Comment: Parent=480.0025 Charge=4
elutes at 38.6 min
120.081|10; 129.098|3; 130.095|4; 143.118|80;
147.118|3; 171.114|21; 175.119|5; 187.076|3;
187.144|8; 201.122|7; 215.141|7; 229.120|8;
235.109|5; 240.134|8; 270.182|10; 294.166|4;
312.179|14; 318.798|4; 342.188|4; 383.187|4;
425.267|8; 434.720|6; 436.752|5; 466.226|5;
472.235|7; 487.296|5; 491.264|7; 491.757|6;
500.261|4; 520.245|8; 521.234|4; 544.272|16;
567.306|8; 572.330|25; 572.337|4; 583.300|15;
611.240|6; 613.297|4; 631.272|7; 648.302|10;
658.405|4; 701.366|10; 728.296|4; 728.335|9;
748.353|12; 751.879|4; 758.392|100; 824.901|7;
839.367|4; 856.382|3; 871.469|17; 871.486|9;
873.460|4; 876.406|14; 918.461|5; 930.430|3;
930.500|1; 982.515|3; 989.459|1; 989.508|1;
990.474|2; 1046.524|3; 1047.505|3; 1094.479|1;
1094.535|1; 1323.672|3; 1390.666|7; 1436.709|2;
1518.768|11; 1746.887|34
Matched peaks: y1 175.119 | y2 312.179 | y3 425.267 | y4 572.330 | y5 701.366 | y6 758.392 | y7 871.486 | y11 1390.666 | y12 1518.768 | y14 1746.887 | y15(2+) 930.500 | b2 171.114 | b3 270.182 | b8 918.461 | b9 1046.524 | y2-H2O 294.166 | y5-H2O(2+) 342.188 | y8-NH3 982.515 | y8-H2O(2+) 491.264 | y8-NH3(2+) 491.757 | a2 143.118 | VE-CO internal 201.122 | VE internal 229.120 | EKDF internal 520.245 | F immonium 120.081
Match: GLVEKDFEQIGEFLHR - 0.99
PTMs: none | Chemical formula: C87H133N23O26 | Bonds covered: 13 of 15 | Order not fixed by the main ion series: D6-E8

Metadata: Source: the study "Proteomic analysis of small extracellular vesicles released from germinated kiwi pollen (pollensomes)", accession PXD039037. Species: Actinidia chinensis. Experimental condition: material: extracellular vesicles from pollen; treatment: germinated pollen; medium: germination medium (10% sucrose, boric acid, calcium nitrate). The peptides result from digestion with trypsin. MS used: TripleTOF 6600.